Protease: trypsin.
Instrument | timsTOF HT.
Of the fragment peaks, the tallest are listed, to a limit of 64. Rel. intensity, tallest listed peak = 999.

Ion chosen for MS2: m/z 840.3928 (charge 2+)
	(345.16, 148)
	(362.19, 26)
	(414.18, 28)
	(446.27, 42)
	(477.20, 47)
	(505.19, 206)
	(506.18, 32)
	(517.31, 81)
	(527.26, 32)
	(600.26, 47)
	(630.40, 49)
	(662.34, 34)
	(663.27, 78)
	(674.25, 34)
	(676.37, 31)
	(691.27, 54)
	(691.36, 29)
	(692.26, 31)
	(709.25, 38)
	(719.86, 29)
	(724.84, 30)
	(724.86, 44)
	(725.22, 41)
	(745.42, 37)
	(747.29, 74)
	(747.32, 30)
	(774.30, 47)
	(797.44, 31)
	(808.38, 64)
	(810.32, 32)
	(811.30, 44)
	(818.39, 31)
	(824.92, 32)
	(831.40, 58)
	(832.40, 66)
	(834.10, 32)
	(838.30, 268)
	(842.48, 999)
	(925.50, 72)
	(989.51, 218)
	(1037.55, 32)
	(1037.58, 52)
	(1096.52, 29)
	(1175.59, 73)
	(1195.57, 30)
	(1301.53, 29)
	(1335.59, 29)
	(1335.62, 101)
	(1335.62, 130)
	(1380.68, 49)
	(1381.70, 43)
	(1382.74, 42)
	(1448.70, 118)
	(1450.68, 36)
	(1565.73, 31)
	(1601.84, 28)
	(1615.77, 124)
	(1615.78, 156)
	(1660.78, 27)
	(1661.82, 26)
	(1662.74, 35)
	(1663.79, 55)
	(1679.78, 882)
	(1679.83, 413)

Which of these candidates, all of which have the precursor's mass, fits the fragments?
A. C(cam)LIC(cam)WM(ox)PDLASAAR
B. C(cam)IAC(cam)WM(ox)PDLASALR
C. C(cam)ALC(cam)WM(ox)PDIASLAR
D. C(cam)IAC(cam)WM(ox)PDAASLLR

Candidate C. How many b and y ions does each candidate match? 0 for A, 12 for B, 14 for C and 10 for D.

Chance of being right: 99%
Peak annotations: 345.16 is b3 | 446.27 is y4 | 477.20 is a4 | 505.19 is b4 | 517.31 is y5 | 630.40 is y6 | 663.27 is a5 | 691.27 is b5 | 724.86 is y12++ | 745.42 is y7 | 774.30 is b6-CH4SO | 810.32 is a6 | 831.40 is parent-H2O++ | 838.30 is b6 | 842.48 is y8 | 989.51 is y9 | 1175.59 is y10 | 1335.62 is y11 | 1448.70 is y12 | 1679.78 is parent